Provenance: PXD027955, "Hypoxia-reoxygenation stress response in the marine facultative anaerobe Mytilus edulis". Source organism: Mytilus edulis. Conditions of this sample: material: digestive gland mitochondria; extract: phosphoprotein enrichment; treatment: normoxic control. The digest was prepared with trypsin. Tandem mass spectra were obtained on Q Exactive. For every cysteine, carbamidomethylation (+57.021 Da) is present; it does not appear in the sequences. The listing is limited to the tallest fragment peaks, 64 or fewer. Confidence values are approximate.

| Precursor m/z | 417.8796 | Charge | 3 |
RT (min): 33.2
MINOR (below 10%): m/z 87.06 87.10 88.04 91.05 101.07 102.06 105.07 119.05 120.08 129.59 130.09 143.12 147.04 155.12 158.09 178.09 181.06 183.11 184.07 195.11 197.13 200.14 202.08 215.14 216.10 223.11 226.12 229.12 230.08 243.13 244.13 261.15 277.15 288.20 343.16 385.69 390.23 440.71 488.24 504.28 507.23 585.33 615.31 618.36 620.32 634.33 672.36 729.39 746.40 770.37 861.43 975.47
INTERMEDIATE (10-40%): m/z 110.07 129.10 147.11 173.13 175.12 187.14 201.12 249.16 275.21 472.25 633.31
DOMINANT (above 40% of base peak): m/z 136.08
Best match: YINDLENDKK
Confidence in the match: 0.99
Precursor error: +2.1 ppm
Backbone bonds with an ion: 8 of 9
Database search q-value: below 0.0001
Protein: HUGT (MEDL_42538, A0A8S3T7P7)
Taxon: Mytilus edulis
Precursor neutral mass: 1250.617 Da
Peak annotations:
* 136.08 = immonium Y
* 129.10 = y1-H2O
* 249.16 = a2
* 147.11 = y1
* 633.31 = y5
* 275.21 = y2
* 201.12 = int. DL-CO
* 504.28 = y4
* 230.08 = int. ND
* 130.09 = y1-NH3
* 102.06 = immonium E
* 746.40 = y6
* 87.06 = immonium N
* 215.14 = int. LE-CO
* 88.04 = immonium D
* 343.16 = int. IND
* 277.15 = b2
* 975.47 = y8
* 615.31 = y5-H2O
* 861.43 = y7
* 244.13 = y4-NH3^2
* 202.08 = int. ND-CO
* 488.24 = y8^2
* 390.23 = y3
* 129.59 = y2-NH3^2
* 243.13 = int. LE
* 229.12 = int. DL